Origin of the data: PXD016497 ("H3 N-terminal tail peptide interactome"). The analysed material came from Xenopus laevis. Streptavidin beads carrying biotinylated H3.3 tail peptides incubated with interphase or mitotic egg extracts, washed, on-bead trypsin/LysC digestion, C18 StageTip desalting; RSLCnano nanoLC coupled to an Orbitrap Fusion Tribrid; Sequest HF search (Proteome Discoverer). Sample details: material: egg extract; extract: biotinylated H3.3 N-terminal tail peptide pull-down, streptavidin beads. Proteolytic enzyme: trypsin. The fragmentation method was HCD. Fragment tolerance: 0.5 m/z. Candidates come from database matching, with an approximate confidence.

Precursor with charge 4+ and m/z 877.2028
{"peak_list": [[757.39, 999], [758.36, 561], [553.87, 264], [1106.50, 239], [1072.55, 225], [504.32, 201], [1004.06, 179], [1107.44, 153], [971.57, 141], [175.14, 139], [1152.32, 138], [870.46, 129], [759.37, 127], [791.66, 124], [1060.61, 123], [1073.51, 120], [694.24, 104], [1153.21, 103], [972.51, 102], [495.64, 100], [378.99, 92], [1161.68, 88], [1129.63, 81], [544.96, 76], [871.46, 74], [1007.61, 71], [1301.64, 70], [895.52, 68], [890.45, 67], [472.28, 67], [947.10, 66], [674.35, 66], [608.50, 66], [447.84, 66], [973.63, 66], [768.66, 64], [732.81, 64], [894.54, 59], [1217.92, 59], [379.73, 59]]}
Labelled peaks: y(1) = 175.14 | b(9)^2 = 504.32 | b(10)^2 = 553.87 | b(6) = 694.24 | b(14)^2 = 732.81 | y(7) = 757.39 | y(7)+i = 758.36 | y(8) = 870.46 | y(8)+i = 871.46 | b(17)^2 = 890.45 | b(18)^2 = 947.10 | y(9) = 971.57 | y(9)+i = 972.51 | b(19)^2 = 1004.06 | b(9) = 1007.61 | b(20)^2 = 1060.61 | y(10) = 1072.55 | y(10)+i = 1073.51 | b(10) = 1106.50 | b(10)+i = 1107.44 | y(22)^2 or b(22)-H2O^2 = 1152.32 | b(23)^2 = 1217.92
Proposed peptide: HKSPEDPSEVPGGFLSDLNLNSLTTIPSALVDR - 90%
PTMs: none
Elemental formula: C153H245N41O53
Calculated monoisotopic mass: 3504.7736 Da
Cleavages seen: 13 of 32
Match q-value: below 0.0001